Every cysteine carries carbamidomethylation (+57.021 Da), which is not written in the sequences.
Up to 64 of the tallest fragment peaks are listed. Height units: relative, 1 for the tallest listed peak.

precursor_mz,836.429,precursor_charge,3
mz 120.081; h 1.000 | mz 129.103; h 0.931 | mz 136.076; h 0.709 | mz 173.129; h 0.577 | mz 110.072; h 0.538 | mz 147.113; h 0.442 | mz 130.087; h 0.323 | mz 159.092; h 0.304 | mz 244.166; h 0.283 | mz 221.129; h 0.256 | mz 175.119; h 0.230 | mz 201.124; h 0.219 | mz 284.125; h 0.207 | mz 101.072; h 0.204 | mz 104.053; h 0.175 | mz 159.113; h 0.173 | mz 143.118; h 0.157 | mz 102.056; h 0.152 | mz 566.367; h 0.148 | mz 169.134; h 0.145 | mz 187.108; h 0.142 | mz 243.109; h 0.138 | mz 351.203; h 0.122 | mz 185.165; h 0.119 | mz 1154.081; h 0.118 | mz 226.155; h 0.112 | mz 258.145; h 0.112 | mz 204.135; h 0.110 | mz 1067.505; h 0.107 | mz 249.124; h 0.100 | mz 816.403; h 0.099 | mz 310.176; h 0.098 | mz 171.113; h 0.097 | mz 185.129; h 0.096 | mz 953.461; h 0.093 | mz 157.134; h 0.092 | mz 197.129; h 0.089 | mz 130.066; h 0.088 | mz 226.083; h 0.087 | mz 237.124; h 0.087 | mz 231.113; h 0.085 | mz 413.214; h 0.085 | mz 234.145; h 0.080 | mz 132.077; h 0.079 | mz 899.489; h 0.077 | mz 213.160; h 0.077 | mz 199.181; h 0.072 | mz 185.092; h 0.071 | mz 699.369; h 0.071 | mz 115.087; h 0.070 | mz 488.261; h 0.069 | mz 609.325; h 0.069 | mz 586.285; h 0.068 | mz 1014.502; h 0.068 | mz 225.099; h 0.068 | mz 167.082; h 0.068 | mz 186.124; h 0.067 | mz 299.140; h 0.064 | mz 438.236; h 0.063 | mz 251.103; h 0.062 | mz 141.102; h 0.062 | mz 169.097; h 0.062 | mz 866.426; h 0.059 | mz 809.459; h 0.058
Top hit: TVGGKEDVIWELLNHAQEHFGK (90%)
Matched intensity: 55% | Bond coverage: 10 of 21 | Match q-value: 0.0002 | Protein match: Serotransferrin (TF, Q29443) | Residues: 278-299 | Organism: Bos taurus | Observed mass: 2506.265 Da
Explained peaks: {"147.113": "y1", "204.135": "y2", "351.203": "y3", "488.261": "y4", "816.403": "y7", "953.461": "y8", "1067.505": "y9", "1154.081": "y20++", "201.124": "b2", "258.145": "b3", "899.489": "b9", "129.103": "y1-H2O", "130.087": "y1-NH3", "186.124": "y2-H2O", "187.108": "y2-NH3", "173.129": "a2", "185.165": "int VI-CO", "213.160": "int VI", "101.072": "imm(Q)", "102.056": "imm(E)", "110.072": "imm(H)", "120.081": "imm(F)", "159.092": "imm(W)"}

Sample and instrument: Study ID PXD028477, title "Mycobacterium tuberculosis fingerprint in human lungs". The study covers Homo sapiens and Mycobacterium tuberculosis H37Rv. Experimental condition: material: exhaled breath condensate; extract: total protein, trypsin digest. Proteolytic enzyme: trypsin. MS/MS acquired on Q Exactive HF-X.